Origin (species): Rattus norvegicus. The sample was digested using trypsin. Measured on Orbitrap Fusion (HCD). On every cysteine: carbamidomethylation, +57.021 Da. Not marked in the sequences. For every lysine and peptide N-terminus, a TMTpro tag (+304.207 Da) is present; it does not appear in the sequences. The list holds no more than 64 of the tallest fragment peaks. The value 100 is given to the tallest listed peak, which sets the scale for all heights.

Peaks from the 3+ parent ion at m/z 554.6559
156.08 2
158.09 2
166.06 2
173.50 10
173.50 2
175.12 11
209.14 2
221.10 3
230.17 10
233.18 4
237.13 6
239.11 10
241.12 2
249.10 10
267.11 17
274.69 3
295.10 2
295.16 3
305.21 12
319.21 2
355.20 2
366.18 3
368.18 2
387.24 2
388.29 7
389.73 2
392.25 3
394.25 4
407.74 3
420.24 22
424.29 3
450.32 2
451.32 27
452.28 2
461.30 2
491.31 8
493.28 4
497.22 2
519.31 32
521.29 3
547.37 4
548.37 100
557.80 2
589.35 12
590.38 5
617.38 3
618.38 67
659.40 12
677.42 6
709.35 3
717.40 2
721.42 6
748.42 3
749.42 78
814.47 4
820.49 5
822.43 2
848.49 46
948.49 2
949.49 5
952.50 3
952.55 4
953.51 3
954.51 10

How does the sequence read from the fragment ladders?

The neutral mass is 1660.946 Da for the 3+ precursor at m/z 554.6559.

In the y series, reading runs from the C-terminus and begins at water plus a proton (19.018):
y1 451.32: +432.30 = K(+304.21)
y2 548.37: +97.05 = P
y3 677.42: +129.05 = E
y4 814.47: +137.05 = H
Subtracting the last y ion from MH+: 847.48 = an open gap

For the b series, read from the N-terminus and start from a proton (1.007):
b1 420.24: +419.23 = D with the terminal +304.21
b2 519.31: +99.07 = V
b3 618.38: +99.07 = V
b4 749.42: +131.04 = M
b5 848.49: +99.07 = V

We match the spectrum to DVVMVHEPK, calculated mass 1660.947 Da.

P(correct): 99%
Ions assigned: 451.32 y1, 548.37 y2, 274.69 y2²⁺, 677.42 y3, 814.47 y4, 407.74 y4²⁺, 420.24 b1, 519.31 b2, 618.38 b3, 749.42 b4, 848.49 b5, 493.28 b6²⁺, 557.80 b7²⁺, 659.40 y3-H2O, 392.25 a1, 491.31 a2, 590.38 a3, 721.42 a4, 820.49 a5, 209.14 int. VH-CO, 237.13 int. VH, 239.11 int. HE-CO, 249.10 int. HE-H2O, 267.11 int. HE, 366.18 int. VHE, 368.18 int. MVH, 497.22 int. MVHE, 305.21 intact tag